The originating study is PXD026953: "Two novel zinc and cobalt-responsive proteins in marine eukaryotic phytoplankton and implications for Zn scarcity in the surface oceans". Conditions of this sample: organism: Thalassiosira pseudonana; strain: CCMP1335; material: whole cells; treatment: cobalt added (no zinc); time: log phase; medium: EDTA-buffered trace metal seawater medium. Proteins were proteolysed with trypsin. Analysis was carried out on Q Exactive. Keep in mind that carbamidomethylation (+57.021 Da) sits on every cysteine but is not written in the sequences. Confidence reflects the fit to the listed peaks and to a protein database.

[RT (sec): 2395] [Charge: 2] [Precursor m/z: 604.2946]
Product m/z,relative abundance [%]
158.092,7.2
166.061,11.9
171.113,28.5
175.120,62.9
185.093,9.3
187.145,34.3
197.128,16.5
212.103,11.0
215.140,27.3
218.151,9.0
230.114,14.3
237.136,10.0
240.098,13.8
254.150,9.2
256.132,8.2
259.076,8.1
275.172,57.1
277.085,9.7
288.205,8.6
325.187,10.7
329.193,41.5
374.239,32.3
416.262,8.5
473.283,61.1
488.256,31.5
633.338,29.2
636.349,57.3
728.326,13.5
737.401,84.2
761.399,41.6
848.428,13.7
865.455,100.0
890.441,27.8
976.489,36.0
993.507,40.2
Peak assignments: 218.151 is y_2+, 275.172 is y_3+, 374.239 is y_4+, 633.338 is y_6+, 761.399 is y_7+, 890.441 is y_8+, 171.113 is b_2+, 254.150 is b_3-CH4SO+
Top candidate: GLM[+15.9949]EQCVVGAK, 99%
Modified residues: oxidation on M3 | Monoisotopic mass: 1206.5737 Da | Bond coverage: 7 of 10 | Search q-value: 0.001 | Protein match: DNA-binding protein (THAPSDRAFT_34044, B8C3X0) | Residues: 27-37 | Order taken from the database: G1-L2, C6-V7, A10-K11
Probably co-isolated: LTQQTYGQIR (2+), giving 175.120 is y_1+, 215.140 is b_2+, 288.205 is y_2+, 416.262 is y_3+, 473.283 is y_4+, 636.349 is y_5+, 865.455 is y_7+, 993.507 is y_8+